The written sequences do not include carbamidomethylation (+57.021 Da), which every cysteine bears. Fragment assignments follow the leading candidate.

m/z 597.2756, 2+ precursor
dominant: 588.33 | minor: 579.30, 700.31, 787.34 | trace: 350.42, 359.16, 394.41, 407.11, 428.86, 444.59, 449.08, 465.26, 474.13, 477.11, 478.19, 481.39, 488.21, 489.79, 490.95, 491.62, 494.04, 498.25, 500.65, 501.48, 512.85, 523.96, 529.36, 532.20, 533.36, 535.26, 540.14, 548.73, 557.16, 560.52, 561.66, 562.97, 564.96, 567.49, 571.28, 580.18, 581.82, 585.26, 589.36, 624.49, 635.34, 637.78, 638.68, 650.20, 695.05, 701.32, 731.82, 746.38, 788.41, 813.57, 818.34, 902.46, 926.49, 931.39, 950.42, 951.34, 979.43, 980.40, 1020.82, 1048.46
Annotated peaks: 588.33 [parent-18(2+)]; 700.31 [y6]; 787.34 [y7]; 701.32 [y6 13C]; 477.11 [b4-17]; 788.41 [y7 13C]; 407.11 [b3]; 950.42 [y8]; 1048.46 [y9-17]; 488.21 [y4]; 951.34 [y8 13C]; 494.04 [b4]; 478.19 [b4-17 13C]
Peptide matches:
1. QDYSPDEAIR (prob. 99%)
Molecular formula: C50H76N14O20; Calculated monoisotopic mass: 1192.5360 Da; Precursor error: +0.5 ppm; Explained intensity: 52%; Bond coverage: 4 of 9

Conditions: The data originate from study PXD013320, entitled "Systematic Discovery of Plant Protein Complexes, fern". Sample species: Ceratopteris richardii. Sample conditions: run type: fraction series; material: frond extract; extract: native extract, size exclusion chromatography. Peptides were produced with trypsin as the protease. Acquisition instrument: Orbitrap Fusion. Fragment m/z values are accurate only to about 0.5.